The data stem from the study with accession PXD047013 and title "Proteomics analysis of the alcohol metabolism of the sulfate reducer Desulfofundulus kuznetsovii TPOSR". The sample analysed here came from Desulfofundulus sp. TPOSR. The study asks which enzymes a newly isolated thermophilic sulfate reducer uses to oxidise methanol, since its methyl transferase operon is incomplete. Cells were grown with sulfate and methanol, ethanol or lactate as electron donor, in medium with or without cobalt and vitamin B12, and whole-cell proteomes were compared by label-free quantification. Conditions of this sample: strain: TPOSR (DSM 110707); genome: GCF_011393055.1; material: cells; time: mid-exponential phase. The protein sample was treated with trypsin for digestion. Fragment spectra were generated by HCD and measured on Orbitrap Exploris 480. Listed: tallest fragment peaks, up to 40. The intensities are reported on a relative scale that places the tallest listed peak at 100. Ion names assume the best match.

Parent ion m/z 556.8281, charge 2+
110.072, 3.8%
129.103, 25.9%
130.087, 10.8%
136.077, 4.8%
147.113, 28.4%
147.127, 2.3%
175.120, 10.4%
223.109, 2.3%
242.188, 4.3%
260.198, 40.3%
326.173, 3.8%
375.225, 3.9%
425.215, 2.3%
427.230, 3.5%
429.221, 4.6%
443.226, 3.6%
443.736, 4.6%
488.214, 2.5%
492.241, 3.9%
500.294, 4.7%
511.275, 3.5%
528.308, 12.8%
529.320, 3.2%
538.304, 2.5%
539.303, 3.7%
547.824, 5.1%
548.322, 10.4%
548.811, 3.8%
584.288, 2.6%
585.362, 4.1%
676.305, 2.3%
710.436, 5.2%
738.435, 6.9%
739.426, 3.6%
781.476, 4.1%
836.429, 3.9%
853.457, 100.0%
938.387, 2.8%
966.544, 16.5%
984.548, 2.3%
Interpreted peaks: 129.103 is y1-H2O, 130.087 is y1-NH3, 147.113 is y1, 242.188 is y2-H2O, 260.198 is y2, 326.173 is int PID, 375.225 is y3, 427.230 is b8++, 429.221 is b4, 547.824 is p-H2O++, 585.362 is y5, 710.436 is a7, 738.435 is b7, 836.429 is b8-NH3, 853.457 is b8, 966.544 is b9
Ranked matches:
1) NGTRVPIDLK, high
Mods: none
Molecular formula: C48H85N15O15
Monoisotopic mass: 1111.6350 Da
Precursor mass error: +6.0 ppm
Share of listed intensity explained: 72%
Precursor neutral mass: 1111.642 Da
Peptide ends: one end was not made by the enzyme
Residues whose order the peaks leave open: N1-R4, P6-I7